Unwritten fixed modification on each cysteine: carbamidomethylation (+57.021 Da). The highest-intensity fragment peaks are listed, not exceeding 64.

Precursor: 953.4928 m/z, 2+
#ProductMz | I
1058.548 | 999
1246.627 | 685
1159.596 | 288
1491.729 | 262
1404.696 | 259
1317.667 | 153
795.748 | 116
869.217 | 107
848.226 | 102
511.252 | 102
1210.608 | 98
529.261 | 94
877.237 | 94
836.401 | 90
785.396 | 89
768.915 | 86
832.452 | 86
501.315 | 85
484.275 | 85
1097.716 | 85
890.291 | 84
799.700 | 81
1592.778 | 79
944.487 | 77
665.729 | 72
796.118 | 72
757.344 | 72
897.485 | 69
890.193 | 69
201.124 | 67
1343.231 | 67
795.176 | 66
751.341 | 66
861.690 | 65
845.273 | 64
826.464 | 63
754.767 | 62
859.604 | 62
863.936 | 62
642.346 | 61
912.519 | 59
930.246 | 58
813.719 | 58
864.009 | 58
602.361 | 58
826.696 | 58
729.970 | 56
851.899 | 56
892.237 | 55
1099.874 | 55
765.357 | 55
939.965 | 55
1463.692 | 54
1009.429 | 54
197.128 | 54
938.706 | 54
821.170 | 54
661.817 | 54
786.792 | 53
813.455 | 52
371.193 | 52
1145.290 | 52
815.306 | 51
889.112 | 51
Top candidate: ISLTSSASTPEETTGAVVR
Reliability: 99%
Monoisotopic mass: 1904.9691 Da; Intensity explained: 49%; Cleavages seen: 11 of 18; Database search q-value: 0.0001; Source protein: 4-hydroxy-3-methylbut-2-enyl diphosphate reductase (TGME49_227420, S8EUV8); Location: 644-662; Measured neutral mass: 1904.971 Da
Interpreted peaks:
| m/z | ion |
|---|---|
| 501.315 | y5 |
| 602.361 | y6 |
| 832.452 | y8 |
| 1058.548 | y10 |
| 1159.596 | y11 |
| 1246.627 | y12 |
| 1317.667 | y13 |
| 1404.696 | y14 |
| 1491.729 | y15 |
| 1592.778 | y16 |
| 201.124 | b2 |
| 484.275 | b5-18 |
| 642.346 | b7-18 |
| 944.487 | prec-18^2+ |

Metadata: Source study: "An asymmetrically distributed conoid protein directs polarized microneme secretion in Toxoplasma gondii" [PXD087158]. Taxon: Toxoplasma gondii ME49. Biotinylated proteins enriched on streptavidin magnetic beads, separated by SDS-PAGE, in-gel reduced, alkylated and trypsin-digested; peptides analysed by LC-MS/MS on Orbitrap Astral and Orbitrap Eclipse. Experimental condition: extract: streptavidin enrichment of biotinylated proteins, in-gel tryptic digest. Protease for the digest: trypsin.